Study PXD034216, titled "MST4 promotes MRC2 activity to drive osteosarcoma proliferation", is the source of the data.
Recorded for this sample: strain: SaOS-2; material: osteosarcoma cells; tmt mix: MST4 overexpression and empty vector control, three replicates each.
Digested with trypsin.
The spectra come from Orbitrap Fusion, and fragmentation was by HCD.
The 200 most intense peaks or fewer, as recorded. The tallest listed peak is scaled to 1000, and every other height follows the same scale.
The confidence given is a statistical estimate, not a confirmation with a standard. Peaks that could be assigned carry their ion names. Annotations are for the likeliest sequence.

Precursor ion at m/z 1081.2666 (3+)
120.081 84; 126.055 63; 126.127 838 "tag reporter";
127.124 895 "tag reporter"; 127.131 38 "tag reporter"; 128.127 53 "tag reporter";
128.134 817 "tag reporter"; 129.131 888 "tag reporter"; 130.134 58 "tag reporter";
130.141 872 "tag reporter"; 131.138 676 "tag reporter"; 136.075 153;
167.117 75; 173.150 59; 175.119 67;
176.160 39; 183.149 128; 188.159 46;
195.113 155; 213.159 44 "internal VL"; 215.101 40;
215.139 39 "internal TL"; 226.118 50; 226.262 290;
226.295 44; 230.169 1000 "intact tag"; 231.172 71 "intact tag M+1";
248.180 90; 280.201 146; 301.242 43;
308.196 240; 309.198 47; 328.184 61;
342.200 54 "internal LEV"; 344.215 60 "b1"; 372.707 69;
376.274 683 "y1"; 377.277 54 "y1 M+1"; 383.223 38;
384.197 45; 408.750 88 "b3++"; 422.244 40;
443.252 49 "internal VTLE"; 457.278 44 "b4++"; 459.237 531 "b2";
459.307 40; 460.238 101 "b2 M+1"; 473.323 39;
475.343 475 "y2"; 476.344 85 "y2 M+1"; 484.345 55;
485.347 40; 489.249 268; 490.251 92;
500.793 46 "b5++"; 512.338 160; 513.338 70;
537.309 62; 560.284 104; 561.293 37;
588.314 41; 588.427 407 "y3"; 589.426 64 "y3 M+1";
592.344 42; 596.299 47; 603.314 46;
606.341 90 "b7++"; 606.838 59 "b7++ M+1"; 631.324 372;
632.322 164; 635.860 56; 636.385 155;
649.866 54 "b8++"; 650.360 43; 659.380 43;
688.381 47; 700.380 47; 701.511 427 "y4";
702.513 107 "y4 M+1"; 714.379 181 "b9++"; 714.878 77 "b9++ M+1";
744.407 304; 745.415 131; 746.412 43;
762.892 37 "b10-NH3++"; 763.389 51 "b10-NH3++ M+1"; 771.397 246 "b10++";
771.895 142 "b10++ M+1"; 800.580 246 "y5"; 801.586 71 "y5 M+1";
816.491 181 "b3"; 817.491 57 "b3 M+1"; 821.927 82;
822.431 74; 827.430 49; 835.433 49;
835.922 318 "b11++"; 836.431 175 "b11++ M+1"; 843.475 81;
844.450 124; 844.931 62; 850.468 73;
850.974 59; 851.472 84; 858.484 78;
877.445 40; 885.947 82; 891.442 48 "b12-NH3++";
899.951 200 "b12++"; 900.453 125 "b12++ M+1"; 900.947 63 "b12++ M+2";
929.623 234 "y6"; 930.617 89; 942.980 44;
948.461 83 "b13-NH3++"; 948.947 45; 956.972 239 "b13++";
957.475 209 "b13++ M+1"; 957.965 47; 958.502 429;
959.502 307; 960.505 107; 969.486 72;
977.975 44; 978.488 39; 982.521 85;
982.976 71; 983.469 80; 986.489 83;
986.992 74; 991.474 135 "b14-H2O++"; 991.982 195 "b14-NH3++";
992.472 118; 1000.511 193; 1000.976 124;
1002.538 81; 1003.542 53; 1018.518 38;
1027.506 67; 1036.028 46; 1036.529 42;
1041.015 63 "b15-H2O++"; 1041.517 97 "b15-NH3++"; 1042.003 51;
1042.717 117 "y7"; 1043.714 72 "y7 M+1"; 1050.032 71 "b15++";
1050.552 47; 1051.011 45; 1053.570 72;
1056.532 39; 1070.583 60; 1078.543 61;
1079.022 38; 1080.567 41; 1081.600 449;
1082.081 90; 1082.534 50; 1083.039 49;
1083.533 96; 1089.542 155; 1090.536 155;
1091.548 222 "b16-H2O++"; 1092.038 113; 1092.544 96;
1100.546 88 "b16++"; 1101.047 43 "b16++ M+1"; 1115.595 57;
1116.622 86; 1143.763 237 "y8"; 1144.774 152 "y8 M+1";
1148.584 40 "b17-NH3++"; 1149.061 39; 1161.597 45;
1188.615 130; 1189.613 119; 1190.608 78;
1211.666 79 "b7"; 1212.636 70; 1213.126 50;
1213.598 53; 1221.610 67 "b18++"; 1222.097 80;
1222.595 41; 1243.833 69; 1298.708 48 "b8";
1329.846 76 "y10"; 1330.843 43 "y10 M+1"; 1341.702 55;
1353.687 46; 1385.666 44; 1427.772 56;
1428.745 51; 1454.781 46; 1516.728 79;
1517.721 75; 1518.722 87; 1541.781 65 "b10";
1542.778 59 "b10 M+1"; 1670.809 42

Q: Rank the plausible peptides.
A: (+229.16)-NDK(+229.16)PSPNSENEQNSVTLEVLLVK(+229.16) (confidence 99%)

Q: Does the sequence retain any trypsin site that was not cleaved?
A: No site was missed.

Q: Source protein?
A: Polycomb protein SUZ12 (SUZ12, Q15022), residues 168 to 190.

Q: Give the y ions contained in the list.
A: y1, y2, y3, y4, y5, y6, y7, y8 and y10.